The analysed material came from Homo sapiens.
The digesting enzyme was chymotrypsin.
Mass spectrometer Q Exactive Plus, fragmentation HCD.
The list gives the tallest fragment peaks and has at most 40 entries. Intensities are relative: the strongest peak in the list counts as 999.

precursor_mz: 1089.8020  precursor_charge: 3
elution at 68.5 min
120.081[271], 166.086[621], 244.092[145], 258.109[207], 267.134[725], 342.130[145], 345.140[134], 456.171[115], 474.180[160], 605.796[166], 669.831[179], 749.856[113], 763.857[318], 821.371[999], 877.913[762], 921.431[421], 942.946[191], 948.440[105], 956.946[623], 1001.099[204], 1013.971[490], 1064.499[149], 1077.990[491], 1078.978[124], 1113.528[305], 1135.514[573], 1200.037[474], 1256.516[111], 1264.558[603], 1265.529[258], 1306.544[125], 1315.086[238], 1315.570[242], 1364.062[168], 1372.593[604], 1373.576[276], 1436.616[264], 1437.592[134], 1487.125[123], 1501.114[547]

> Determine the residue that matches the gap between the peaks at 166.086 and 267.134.
The interval measures 101.048 and matches threonine (T), residue mass 101.048.

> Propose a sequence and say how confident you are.
(pyro)-QAANERNVSTRQGMDLSANQDEETDQETF
Estimated probability: 99%

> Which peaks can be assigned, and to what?
y(1)+ +F 166.086
y(2)+ +T 267.134
b(11)++ 605.796
b(12)++ +Q 669.831
b(14)++ +GM 763.857
b(15)++ +D 821.371
b(16)++ +L 877.913
b(17)++ +S 921.431
b(18)++ +A 956.946
b(19)++ +N 1013.971
b(20)++ +Q 1077.990
b(21)++ +D 1135.514
b(22)++ +E 1200.037
b(23)++ +E 1264.558
b(24)++ +T 1315.086
b(25)++ +D 1372.593
b(26)++ +Q 1436.616
b(18)-NH3++ 948.440
b(25)-NH3++ 1364.062
int NE 244.092
int QE 258.109
int TDQ 345.140
int ETDQ 474.180
F immonium 120.081